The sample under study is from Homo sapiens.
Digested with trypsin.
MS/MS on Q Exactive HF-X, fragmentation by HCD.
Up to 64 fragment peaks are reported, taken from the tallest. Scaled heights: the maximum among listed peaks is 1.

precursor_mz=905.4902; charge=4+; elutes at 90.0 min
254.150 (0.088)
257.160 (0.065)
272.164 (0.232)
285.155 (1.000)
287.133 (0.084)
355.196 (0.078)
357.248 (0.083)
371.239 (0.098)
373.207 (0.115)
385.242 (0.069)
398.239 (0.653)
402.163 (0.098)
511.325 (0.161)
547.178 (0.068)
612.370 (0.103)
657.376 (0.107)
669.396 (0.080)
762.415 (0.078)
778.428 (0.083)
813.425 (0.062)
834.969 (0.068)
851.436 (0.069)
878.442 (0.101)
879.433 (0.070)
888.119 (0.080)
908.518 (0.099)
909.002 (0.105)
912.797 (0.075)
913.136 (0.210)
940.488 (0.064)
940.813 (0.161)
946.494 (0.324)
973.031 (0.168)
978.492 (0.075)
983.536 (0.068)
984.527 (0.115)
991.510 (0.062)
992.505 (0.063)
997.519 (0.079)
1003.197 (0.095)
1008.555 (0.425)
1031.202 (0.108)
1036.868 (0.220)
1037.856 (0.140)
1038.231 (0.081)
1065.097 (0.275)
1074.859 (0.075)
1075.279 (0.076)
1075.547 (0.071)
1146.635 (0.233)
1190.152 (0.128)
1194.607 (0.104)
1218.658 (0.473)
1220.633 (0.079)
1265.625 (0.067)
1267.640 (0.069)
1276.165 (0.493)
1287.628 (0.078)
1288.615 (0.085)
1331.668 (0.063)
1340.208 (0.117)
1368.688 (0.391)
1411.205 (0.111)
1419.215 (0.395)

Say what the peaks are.
mz,ion
657.38,y11++
778.43,y13++ +LE
834.97,y14++ +L
908.52,y15++ +F
973.03,y16++ +E
1008.56,y17++ +A
1065.10,y18++ +L
1146.64,y19++ +Y
1190.15,y20++ +S
1218.66,y21++ +G
1276.17,y22++ +D
1340.21,y23++ +Q
1368.69,y24++ +G
912.80,y24+++
1419.22,y25++ +T
946.49,y25+++
1003.20,y27+++ +GI
1036.87,y28+++ +T
285.16,b3 +NVA
398.24,b4 +L
511.33,b5 +I
612.37,b6 +T
669.40,b7 +G
1267.64,y22-NH3++
1331.67,y23-NH3++
257.16,a3
287.13,internal TGQ
373.21,internal TGIT
385.24,internal LITG
402.16,internal TGQD
913.14,y24+++ M+1

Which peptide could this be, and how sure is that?
NVALITGITGQDGSYLAEFLLEKGYEVHGIVRR
P(correct): 99%

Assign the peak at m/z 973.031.
Peak at m/z 973.031, assigned y16++: the last 16 residues (EFLLEKGYEVHGIVRR), charge 2+.